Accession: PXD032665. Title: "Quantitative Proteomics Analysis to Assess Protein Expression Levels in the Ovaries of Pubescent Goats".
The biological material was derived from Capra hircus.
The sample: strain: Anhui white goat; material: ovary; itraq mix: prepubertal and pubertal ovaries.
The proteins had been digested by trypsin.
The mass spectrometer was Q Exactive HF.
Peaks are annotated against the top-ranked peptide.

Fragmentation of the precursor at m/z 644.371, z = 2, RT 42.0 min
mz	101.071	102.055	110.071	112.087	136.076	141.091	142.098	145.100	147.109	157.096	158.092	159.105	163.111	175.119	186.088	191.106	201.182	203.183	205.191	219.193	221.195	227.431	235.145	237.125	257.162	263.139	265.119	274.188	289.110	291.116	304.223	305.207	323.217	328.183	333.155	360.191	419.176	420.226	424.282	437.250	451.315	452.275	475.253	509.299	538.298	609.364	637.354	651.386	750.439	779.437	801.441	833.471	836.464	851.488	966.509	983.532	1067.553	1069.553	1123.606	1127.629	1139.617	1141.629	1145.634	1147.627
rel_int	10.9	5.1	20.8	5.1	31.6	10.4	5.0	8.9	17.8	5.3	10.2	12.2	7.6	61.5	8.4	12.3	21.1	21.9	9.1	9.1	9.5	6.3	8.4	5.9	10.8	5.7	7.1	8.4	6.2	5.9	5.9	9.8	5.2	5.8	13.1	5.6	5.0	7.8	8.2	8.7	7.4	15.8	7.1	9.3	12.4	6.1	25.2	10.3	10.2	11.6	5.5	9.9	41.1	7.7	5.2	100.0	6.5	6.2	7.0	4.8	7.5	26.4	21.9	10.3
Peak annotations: 175.119 y1 +R, 274.188 y2 +V, 437.250 y3 +Y, 538.298 y4 +T, 651.386 y5 +L, 779.437 y6 +Q, 836.464 y7 +G, 452.275 b1 +[iTRAQ8plex]-F, 509.299 b2 +G, 637.354 b3 +Q, 750.439 b4 +L, 851.488 b5 +T, 158.092 y1-NH3, 257.162 y2-NH3, 420.226 y3-NH3, 833.471 b5-H2O, 424.282 a1, 609.364 a3, 101.071 Imm-Q, 112.087 Imm-R-NH3, 136.076 Imm-Y
Best match: [iTRAQ8plex]-FGQLTYVR
Chance of being right: 0.99
Also possible: nothing close
Calculated mass: 1286.7290 Da; Matched intensity: 39%; Organism: Capra hircus; Measured neutral mass: 1286.727 Da; Residues the ladder does not order: none